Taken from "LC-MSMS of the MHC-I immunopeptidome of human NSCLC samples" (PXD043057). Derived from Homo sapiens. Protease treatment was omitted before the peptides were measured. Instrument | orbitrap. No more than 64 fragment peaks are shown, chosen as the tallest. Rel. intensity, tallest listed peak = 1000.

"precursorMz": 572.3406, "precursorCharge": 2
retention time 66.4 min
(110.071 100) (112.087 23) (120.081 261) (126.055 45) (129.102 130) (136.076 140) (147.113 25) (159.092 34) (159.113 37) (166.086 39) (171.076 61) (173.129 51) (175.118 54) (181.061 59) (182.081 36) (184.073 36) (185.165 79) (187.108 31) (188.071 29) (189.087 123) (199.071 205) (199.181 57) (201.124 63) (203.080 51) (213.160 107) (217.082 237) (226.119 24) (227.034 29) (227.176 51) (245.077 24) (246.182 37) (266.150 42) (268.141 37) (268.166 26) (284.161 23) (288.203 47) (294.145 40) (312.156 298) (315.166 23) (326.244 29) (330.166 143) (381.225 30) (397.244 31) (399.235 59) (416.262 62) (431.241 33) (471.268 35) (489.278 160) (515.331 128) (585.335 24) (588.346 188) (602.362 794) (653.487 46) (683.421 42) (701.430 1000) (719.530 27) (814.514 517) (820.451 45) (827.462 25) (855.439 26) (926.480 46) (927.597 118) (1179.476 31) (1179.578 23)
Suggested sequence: ESLLVSVQRL (confidence 0.99)
Modifications: none
Monoisotopic mass: 1142.6659 Da
Share of listed intensity explained: 68%
Bonds covered: 7 of 9
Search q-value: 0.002
Organism: Homo sapiens
Observed mass: 1142.667 Da
Stretches of unproven order: E1-S2, R9-L10
Identified fragments: y6 = 701.430, y5 = 602.362, y7 = 814.514, b3-H2O = 312.156, b2 = 217.082, b2-H2O = 199.071, b3 = 330.166, y4 = 515.331, a2 = 189.087, y8 = 927.597, int(LV) = 213.160, int(LV-CO) = 185.165, int(SL) = 201.124, y3 = 416.262, y3-NH3 = 399.235, int(LL-CO) = 199.181, int(SL-CO) = 173.129, int(LL) = 227.176, y2 = 288.203, y6-H2O = 683.421, int(VS-CO) = 159.113, int(SVQR) = 471.268, int(VS) = 187.108, int(LLV) = 326.244, y5-NH3 = 585.335, Imm-R-NH3 = 112.087, int(SVQ) = 315.166